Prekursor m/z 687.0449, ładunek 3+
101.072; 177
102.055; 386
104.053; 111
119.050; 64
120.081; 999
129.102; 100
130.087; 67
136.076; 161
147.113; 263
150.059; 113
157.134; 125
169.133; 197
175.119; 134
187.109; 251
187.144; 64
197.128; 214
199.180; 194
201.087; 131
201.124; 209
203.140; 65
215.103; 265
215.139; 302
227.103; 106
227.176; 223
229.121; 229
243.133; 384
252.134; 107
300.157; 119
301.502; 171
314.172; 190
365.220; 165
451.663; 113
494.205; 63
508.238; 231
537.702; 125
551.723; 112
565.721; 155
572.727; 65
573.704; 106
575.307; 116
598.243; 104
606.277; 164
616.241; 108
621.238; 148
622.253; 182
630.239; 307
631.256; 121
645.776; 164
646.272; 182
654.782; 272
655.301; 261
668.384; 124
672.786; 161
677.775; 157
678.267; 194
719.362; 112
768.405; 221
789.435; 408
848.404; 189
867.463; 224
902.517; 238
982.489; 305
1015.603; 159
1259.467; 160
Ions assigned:
147.113 → y1 +K
575.307 → y5
789.435 → y7 +TI
902.517 → y8 +L
1015.603 → y9 +I
243.133 → b2 +IE
606.277 → b5 +YEA
719.362 → b6 +L
848.404 → b7 +E
129.102 → y1-H2O
130.087 → y1-NH3
215.139 → a2
300.157 → int. DAI
314.172 → int. EAL
102.055 → immonium E
136.076 → immonium Y
Top hit: IEYEALEPVILTIEDAIK
Confidence: almost certain
Other possibilities: nothing close
Calculated monoisotopic mass: 2058.1136 Da
Precursor mass error: -0.4 ppm
Stretches of unproven order: I1-E2, Y3-A5, P8-V9, T12-I13, E14-I17

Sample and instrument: Experimental condition: organism: Gallus gallus; fraction: high-pH fraction 7. Proteins were subjected to digestion with trypsin. How were the spectra acquired? On Q Exactive, using HCD.